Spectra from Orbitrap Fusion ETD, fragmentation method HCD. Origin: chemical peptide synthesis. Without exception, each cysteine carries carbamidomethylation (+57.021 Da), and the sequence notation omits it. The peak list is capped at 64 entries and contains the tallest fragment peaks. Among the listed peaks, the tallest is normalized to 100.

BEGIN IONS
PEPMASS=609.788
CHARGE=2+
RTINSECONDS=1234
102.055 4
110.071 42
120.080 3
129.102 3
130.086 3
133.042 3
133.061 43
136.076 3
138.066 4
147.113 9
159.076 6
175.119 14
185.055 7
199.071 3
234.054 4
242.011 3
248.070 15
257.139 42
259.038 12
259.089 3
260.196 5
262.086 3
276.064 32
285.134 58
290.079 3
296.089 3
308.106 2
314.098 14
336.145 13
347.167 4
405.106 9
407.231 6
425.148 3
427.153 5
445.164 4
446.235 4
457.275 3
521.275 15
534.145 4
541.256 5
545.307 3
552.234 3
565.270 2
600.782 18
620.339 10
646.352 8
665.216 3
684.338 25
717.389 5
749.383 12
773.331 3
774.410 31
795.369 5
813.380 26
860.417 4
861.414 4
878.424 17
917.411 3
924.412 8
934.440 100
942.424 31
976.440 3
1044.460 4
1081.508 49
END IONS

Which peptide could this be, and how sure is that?
#1 HFCGATVVGDR [0.99]

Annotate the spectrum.
175.119: y(1), 347.167: y(3), 446.235: y(4), 545.307: y(5), 646.352: y(6), 717.389: y(7), 774.410: y(8), 934.440: y(9), 1081.508: y(10), 541.256: y(10)^2, 285.134: b(2), 445.164: b(3), 773.331: b(7), 1044.460: b(10), 917.411: y(9)-17, 427.153: b(3)-18, 257.139: a(2), 600.782: prec-18^2, 308.106: internal FC, 110.071: immonium H, 120.080: immonium F, 133.042: immonium C(cam)

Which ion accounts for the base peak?
Peak m/z 934.440 -> y(9): the last 9 residues (CGATVVGDR), charge 1+.

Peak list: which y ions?
y1, y3, y4, y5, y6, y7, y8, y9 and y10.

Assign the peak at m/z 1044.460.
The peak at m/z 1044.460 is b(10): the first 10 residues (HFCGATVVGD), charge 1+.